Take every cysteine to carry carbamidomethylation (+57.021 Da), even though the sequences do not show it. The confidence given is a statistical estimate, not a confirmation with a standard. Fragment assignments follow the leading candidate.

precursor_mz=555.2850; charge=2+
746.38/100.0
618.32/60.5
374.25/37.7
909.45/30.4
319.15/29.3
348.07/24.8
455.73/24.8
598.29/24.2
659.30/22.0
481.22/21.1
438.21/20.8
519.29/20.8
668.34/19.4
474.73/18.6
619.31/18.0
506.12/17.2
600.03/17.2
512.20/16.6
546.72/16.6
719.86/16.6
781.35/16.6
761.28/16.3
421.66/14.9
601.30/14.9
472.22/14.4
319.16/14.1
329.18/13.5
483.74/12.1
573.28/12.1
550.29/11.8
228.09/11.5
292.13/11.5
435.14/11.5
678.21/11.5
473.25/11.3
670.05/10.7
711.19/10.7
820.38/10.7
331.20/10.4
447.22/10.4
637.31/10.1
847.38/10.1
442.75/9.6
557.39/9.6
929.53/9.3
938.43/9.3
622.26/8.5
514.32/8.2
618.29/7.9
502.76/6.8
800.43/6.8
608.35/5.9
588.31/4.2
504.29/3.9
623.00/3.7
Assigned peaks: 374.25 is y(3) | 618.32 is y(5) | 746.38 is y(6) | 909.45 is y(7) | 601.30 is y(5)-NH3 | 502.76 is y(8)-H2O++
Match: SLYQDEARK (0.95)
PTMs: none | Chemical formula: C47H76N14O17 | Intensity explained: 27% | Cleavages seen: 4 of 8 | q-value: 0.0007 | Source protein: Sugar ABC transporter, periplasmic sugar-binding protein (BruAb1_0230, Q57FE7) | Protein positions: 154-162 | Stretches of unproven order: S1-L2, D5-E6, A7-K9

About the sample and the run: Origin (species): Brucella abortus. Cells lysed with DDM buffer and sonicated; avidin blocking; MpcA-StrepTag affinity purification on MagStrep XT beads; FASP tryptic digestion; LC-MS/MS on a timsTOF Pro. Recorded for this sample: material: cell lysate; extract: Strep-tag affinity pull-down of MpcA (MagStrep XT beads). Enzyme used for proteolysis: trypsin. Instrument = timsTOF Pro.